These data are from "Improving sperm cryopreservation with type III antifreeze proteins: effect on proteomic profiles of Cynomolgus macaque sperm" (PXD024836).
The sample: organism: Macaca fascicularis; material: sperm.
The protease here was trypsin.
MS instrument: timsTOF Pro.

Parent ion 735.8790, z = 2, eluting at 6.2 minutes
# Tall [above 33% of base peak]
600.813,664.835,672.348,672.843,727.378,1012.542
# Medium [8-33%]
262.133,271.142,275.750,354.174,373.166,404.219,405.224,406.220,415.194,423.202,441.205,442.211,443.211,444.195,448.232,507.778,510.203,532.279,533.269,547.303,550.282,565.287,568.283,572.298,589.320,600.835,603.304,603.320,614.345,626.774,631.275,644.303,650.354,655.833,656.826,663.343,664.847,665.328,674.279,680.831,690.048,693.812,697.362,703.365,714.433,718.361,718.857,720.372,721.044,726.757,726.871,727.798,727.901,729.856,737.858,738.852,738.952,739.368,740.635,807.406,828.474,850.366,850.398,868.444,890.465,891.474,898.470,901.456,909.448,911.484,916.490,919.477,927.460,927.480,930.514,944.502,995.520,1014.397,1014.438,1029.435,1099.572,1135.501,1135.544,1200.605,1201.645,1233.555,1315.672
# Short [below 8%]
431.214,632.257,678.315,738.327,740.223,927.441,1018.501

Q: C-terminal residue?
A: Arginine, written R.

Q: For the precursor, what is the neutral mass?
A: 1469.743 Da, obtained as 2 × (m/z − 1.00728).

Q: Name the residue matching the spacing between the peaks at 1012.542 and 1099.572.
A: The difference is 87.030, which corresponds to serine (S), residue mass 87.032.

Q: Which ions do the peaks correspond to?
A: 404.219 y4, 532.279 y6, 603.320 y7, 828.474 y9, 1012.542 y11, 1099.572 y12, 550.282 y12^2+, 1200.605 y13, 600.813 y13^2+, 664.847 y14^2+, 271.142 b3, 868.444 b9, 406.220 y9-NH3^2+, 898.470 y10-NH3, 995.520 y11-NH3, 655.833 y14-H2O^2+, 354.174 b4-H2O, 441.205 b5-H2O, 726.871 precursor-H2O^2+, 727.378 precursor-NH3^2+, 373.166 TSPS internal

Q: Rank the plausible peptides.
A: AAQTSPSPKAGAATGR
Posterior probability: 99%

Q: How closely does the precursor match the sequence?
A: The error is -10.3 ppm, given a calculated m/z of 735.8866.

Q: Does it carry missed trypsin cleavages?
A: 1, located after K9.

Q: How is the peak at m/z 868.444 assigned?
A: You are looking at b9 at m/z 868.444, which corresponds to the first 9 residues (AAQTSPSPK), charge 1+.